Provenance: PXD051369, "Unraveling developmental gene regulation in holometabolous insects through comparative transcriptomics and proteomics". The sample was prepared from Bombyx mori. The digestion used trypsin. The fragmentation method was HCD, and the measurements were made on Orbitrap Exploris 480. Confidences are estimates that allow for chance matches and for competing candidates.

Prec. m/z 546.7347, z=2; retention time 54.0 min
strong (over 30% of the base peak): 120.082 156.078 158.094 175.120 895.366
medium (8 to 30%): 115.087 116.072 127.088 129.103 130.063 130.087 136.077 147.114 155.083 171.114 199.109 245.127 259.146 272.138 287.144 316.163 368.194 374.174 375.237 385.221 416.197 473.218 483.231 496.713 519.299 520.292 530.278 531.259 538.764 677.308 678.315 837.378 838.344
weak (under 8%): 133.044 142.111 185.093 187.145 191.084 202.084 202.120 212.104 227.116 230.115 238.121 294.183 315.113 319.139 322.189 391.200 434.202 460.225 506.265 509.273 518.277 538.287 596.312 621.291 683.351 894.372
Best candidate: TPGC[Carbamidomethyl]GFGPYH
How sure: almost certain, 99%
Lower-ranked matches: nothing close
Molecular formula: C49H65N13O14S | Precursor error: +4.9 ppm | Explained intensity: 27% | Bonds covered: 6 of 9 | Measured neutral mass: 1091.455 Da | Order not fixed by the main ion series: T1-P2, G3-C4, G5-F6
Fragment matches: 120.082 [immonium F] | 133.044 [immonium C(cam)] | 136.077 [immonium Y] | 156.078 [y1] | 171.114 [a2] | 199.109 [b2] | 238.121 [b3-H2O] | 315.113 [internal PGC[Carbamidomethyl]] | 319.139 [y2] | 416.197 [y3] | 473.218 [y4] | 677.308 [y6]